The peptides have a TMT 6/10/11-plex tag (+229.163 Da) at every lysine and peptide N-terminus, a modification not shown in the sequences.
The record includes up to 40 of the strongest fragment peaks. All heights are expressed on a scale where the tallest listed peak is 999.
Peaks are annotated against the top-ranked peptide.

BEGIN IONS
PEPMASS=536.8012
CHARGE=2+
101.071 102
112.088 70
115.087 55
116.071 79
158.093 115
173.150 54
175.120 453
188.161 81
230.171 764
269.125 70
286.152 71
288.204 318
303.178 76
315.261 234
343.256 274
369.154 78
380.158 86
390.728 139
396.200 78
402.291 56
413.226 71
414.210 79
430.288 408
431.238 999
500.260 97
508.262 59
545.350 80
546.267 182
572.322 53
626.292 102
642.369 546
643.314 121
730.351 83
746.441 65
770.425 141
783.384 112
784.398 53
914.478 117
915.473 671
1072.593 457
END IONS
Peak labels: 175.12 -> y1 +R, 303.18 -> y2 +Q, 431.24 -> y3 +Q, 546.27 -> y4 +N[+0.9840], 643.31 -> y5 +P, 730.35 -> y6 +S, 343.26 -> b1 +L, 430.29 -> b2 +S, 642.37 -> b4 +PN[+0.9840], 770.43 -> b5 +Q, 158.09 -> y1-NH3, 286.15 -> y2-NH3, 413.23 -> y3-H2O, 414.21 -> y3-NH3, 626.29 -> y5-NH3, 315.26 -> a1, 402.29 -> a2, 1072.59 -> precursor, 101.07 -> Q immonium, 112.09 -> R-NH3 immonium, 230.17 -> cleaved tag
Interpretation: LSPN[+0.9840]QQR
Match probability: 0.99
Bond coverage: 6 of 6
Source protein: Neural cell adhesion molecule 1 (Ncam1, P13595)
Position in protein: 62-68
Order taken from the database: none

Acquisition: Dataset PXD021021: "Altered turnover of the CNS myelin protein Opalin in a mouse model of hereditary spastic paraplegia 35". The sample material stems from Mus musculus. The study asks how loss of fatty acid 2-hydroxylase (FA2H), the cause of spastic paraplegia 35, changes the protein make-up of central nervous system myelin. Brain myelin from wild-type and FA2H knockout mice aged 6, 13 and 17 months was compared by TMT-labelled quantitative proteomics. Conditions of this sample: material: brain myelin; mixed conditions: wild type and FA2H knockout at 6, 13 and 17 months. enzyme=trypsin. Analysis was carried out on LTQ Orbitrap Velos. Fragment peaks have been charge-reduced to 1+ wherever their charge could be determined.